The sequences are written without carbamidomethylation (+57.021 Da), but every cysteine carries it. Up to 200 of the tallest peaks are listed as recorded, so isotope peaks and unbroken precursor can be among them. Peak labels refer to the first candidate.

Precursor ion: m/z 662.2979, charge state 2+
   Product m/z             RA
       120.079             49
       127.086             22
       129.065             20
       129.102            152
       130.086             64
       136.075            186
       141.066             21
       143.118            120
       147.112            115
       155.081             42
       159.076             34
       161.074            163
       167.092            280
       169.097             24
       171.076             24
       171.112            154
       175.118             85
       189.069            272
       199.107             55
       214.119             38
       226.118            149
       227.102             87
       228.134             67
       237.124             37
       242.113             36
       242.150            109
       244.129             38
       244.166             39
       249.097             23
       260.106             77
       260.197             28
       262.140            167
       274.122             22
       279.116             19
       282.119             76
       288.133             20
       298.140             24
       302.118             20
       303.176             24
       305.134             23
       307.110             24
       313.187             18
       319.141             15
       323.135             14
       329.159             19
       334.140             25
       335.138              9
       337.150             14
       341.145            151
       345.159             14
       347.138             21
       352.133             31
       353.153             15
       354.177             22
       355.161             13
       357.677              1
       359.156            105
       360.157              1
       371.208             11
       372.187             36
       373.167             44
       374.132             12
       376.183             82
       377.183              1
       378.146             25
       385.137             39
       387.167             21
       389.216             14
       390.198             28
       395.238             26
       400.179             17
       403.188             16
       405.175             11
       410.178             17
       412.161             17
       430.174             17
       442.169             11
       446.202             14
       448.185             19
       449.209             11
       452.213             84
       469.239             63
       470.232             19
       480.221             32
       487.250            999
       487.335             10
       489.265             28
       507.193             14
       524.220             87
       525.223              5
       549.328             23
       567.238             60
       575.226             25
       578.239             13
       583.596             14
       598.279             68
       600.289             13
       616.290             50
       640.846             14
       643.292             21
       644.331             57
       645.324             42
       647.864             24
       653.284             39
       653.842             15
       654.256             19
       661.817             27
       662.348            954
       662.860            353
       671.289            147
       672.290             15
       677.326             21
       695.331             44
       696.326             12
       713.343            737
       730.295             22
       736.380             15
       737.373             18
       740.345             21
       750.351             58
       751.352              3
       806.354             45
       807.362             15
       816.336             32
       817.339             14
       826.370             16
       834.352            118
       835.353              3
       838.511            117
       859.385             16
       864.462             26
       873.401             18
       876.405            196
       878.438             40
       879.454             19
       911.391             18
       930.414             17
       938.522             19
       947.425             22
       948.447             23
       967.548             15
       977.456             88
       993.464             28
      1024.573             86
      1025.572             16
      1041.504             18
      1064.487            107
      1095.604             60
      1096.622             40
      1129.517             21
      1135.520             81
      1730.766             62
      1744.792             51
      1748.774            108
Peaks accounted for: 147.11 [y1 +K], 262.14 [y2 +D], 390.20 [y3 +Q], 487.25 [y4 +P], 616.29 [y5 +E], 713.34 [y6 +P], 876.41 [y7 +Y], 977.46 [y8 +T], 1064.49 [y9 +S], 1135.52 [y10 +A], 189.07 [b2 +GM], 260.11 [b3 +A], 347.14 [b4 +S], 448.19 [b5 +T], 129.10 [y1-H2O], 130.09 [y1-NH3], 244.13 [y2-H2O], 372.19 [y3-H2O], 373.17 [y3-NH3], 469.24 [y4-H2O], 598.28 [y5-H2O], 695.33 [y6-H2O], 859.39 [y7-NH3], 480.22 [y8-H2O^2], 430.17 [b5-H2O], 161.07 [a2], 319.14 [a4], 141.07 [internal AS-H2O], 159.08 [internal AS], 199.11 [internal PE-CO], 226.12 [internal PQ], 227.10 [internal PE], 337.15 [internal EPQ-H2O], 341.15 [internal PQD], 355.16 [internal EPQ], 452.21 [internal PEPQ], 567.24 [internal PEPQD], 136.08 [immonium Y]
Proposed peptide: GMASTYPEPQDK
Assignment confidence: 99%
Modified residues: none
Theoretical neutral mass: 1322.5813 Da
Mass error: -0.0 ppm
Intensity explained: 46%
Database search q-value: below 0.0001
From protein: Malic enzyme NAD-binding domain-containing protein (g.20459, A0A1B6FMQ3)
Protein positions: 218-229
Residues whose order the peaks leave open: G1-M2

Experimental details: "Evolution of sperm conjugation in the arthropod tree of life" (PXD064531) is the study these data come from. Sample conditions: organism: Cuerna striata; material: spermatostyles (pooled from several males); extract: SDS-PAGE gel slice, in-gel tryptic digest; fraction: gel slice 3. Proteolytic enzyme: trypsin. The peptides were measured on Orbitrap Fusion Lumos.